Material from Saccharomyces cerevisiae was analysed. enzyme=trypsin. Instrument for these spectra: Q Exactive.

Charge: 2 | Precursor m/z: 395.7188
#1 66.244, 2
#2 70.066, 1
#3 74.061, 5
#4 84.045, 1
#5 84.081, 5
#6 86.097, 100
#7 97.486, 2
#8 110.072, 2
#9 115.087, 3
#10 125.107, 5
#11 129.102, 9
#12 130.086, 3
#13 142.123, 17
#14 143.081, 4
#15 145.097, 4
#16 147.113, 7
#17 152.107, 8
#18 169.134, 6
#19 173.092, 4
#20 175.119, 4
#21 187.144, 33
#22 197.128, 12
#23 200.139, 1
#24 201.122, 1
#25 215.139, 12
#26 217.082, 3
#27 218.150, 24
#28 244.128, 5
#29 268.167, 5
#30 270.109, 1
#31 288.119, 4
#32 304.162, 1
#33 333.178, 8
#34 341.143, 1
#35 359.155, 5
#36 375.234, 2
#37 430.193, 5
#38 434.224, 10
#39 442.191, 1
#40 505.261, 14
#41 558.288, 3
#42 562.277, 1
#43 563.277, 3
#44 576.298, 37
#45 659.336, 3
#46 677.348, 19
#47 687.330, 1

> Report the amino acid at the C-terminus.
Lysine, K.

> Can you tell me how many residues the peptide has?
8 amino acid residues.

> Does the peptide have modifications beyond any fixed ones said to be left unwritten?
Yes, this peptide has deamidation on N6.

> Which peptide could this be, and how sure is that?
1. LTAATN[Deamidated]AK, 0.99

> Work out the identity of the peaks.
| m/z | ion |
|---|---|
| 147.113 | y1+ |
| 218.150 | y2+ |
| 333.178 | y3+ |
| 434.224 | y4+ |
| 505.261 | y5+ |
| 576.298 | y6+ |
| 677.348 | y7+ |
| 215.139 | b2+ |
| 129.102 | y1-H2O+ |
| 130.086 | y1-NH3+ |
| 200.139 | y2-H2O+ |
| 201.122 | y2-NH3+ |
| 244.128 | y5-H2O++ |
| 558.288 | y6-H2O+ |
| 659.336 | y7-H2O+ |
| 197.128 | b2-H2O+ |
| 268.167 | b3-H2O+ |
| 187.144 | a2+ |
| 115.087 | internal-AA-CO |
| 143.081 | internal-AA |
| 145.097 | internal-TA-CO |
| 173.092 | internal-TA |
| 217.082 | internal-TN[Deamidated] |
| 270.109 | internal-ATN[Deamidated]-H2O |
| 288.119 | internal-ATN[Deamidated] |
| 359.155 | internal-AATN[Deamidated] |
| 74.061 | imm. T |
| 84.081 | imm. K-NH3 |
| 86.097 | imm. L/I |